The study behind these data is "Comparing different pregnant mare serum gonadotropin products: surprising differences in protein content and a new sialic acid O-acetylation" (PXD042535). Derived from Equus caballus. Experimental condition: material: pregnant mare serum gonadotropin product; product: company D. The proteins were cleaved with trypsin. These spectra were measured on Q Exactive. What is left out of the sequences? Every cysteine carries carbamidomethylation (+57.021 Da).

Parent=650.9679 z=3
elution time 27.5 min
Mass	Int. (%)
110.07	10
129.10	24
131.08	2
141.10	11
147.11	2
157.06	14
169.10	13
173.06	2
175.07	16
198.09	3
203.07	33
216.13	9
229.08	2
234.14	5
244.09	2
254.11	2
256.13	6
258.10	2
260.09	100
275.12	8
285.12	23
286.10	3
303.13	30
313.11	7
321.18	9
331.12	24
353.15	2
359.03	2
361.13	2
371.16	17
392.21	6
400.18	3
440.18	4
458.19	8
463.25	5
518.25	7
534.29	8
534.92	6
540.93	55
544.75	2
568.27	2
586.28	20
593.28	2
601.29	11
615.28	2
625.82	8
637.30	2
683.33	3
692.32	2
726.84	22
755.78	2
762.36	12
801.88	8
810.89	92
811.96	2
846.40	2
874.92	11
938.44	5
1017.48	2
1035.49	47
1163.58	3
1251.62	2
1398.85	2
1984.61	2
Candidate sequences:
  SDGAPASDSKPSSTEAAASSK, 99%
PTMs: none; Precursor mass error: +0.2 ppm; Share of listed intensity explained: 77%; Bonds covered: 16 of 20; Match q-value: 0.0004; Source protein: Brain abundant membrane attached signal protein 1 (BASP1, A0A5F5PF14); Location: 170-190
Peak labels: 147.11 is y1, 234.14 is y2, 321.18 is y3, 392.21 is y4, 463.25 is y5, 534.29 is y6, 938.44 is y10, 1035.49 is y11, 518.25 is y11²⁺, 1163.58 is y12, 625.82 is y13²⁺, 683.33 is y14²⁺, 726.84 is y15²⁺, 762.36 is y16²⁺, 810.89 is y17²⁺, 846.40 is y18²⁺, 874.92 is y19²⁺, 203.07 is b2, 260.09 is b3, 331.12 is b4, 129.10 is y1-H2O, 216.13 is y2-H2O, 1017.48 is y11-H2O, 801.88 is y17-H2O²⁺, 313.11 is b4-H2O, 175.07 is a2, 303.13 is a4, 141.10 is internal AP-CO, 169.10 is internal AP, 173.06 is internal DG, 244.09 is internal DGA, 256.13 is internal PAS, 361.13 is internal ASDS, 371.16 is internal PASD, 458.19 is internal PASDS, 586.28 is internal PASDSK